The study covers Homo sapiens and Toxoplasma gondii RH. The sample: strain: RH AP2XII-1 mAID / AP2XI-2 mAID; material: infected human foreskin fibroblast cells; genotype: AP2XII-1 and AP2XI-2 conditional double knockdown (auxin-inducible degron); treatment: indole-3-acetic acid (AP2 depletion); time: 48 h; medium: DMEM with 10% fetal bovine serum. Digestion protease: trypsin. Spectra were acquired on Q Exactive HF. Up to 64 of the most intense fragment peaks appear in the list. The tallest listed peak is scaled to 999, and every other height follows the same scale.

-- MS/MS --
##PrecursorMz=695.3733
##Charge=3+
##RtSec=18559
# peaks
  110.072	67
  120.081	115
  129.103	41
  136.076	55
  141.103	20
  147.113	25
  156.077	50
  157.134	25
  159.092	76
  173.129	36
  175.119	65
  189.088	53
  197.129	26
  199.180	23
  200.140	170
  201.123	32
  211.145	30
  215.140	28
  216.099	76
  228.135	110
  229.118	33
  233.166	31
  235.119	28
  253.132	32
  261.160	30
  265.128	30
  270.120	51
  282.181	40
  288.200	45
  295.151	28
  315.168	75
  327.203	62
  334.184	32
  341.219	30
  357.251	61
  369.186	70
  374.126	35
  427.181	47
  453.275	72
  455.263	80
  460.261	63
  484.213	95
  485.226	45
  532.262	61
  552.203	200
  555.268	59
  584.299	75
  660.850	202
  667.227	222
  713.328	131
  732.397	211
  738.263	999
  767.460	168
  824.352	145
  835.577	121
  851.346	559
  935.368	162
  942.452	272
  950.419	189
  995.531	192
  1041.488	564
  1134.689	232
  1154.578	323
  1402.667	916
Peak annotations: y1 +R at 175.119, y4 +C(+57.02)C(+57.02)G at 552.203, y5 +D at 667.227, y6 +A at 738.263, y7 +L at 851.346, y8 +V at 950.419, y12 at 1402.667, b2 +NL at 228.135, b4 +NI at 455.263, b10 at 1134.689, a2 at 200.140, int EV-CO at 201.123, int PL at 211.145, int EV at 229.118, int NIV at 327.203, int LNI at 341.219
Likeliest peptide: NLNIVKPLLEVLADC(+57.02)C(+57.02)GR
Confidence: near certain
Formula: C89H154N26O27S2; Precursor mass error: +3.0 ppm; Share of listed intensity explained: 48%; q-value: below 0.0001; From protein: HEAT repeat-containing protein (BN1205_106360, B6KR25); Taxon: Toxoplasma gondii; Order not fixed by the main ion series: N1-L2, N3-I4, V5-K6, P7-E10, C15-G17